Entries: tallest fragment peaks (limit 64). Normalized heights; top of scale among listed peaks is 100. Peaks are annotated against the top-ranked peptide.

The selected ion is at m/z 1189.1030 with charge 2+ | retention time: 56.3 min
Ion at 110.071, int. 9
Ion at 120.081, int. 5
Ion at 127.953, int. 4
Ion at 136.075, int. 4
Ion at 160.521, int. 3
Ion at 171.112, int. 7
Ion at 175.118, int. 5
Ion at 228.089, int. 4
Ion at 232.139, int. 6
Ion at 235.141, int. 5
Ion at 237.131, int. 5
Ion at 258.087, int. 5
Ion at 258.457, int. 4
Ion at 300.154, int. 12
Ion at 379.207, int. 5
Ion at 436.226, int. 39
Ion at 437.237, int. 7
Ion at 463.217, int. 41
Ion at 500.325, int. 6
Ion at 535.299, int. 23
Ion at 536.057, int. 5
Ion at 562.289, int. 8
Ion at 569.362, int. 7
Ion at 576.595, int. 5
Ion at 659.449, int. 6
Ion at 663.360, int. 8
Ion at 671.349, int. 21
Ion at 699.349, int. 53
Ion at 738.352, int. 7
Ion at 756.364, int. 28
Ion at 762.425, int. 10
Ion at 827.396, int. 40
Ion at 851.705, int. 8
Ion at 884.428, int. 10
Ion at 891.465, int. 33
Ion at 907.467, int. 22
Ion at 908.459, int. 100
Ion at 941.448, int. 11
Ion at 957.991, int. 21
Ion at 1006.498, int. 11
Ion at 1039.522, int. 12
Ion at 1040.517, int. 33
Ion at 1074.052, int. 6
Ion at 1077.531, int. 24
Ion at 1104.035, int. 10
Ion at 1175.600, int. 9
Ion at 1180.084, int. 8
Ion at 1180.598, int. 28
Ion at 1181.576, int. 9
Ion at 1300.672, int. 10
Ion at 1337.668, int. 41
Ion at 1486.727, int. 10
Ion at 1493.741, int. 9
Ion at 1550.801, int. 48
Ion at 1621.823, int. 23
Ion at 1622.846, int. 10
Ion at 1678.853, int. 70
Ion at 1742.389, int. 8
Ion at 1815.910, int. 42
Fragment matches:
175.118 y1
232.139 y2
379.207 y3
436.226 y4
535.299 y5
663.360 y6
762.425 y7
891.465 y8
1006.498 y9
1077.531 y10
1337.668 y12
1550.801 y15
1621.823 y16
1678.853 y17
1815.910 y18
908.459 y18^2
957.991 y19^2
1039.522 y20^2
1104.035 y21^2
171.112 b2
300.154 b3
463.217 b4
562.289 b5
699.349 b6
756.364 b7
827.396 b8
884.428 b9
941.448 b10
1040.517 b11
1300.672 b13
1486.727 b15
738.352 b7-H2O
671.349 a6
1180.084 precursor-H2O^2
1180.598 precursor-NH3^2
237.131 VH internal
110.071 imm. H
120.081 imm. F
136.075 imm. Y
Candidate sequences:
  VAEYVHGAGGVFIADEVQVGFGR: 0.99
Chemical formula: C108H161N29O32; Calculated monoisotopic mass: 2376.1862 Da; Mass error: +2.2 ppm; Bonds covered: 20 of 22; Protein: Ethanolamine-phosphate phospho-lyase (ETNPPL, Q8TBG4); Residues: 232-254; Measured neutral mass: 2376.191 Da

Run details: The sample material stems from Homo sapiens. Enzyme used for proteolysis: trypsin. Fragmentation mode: HCD.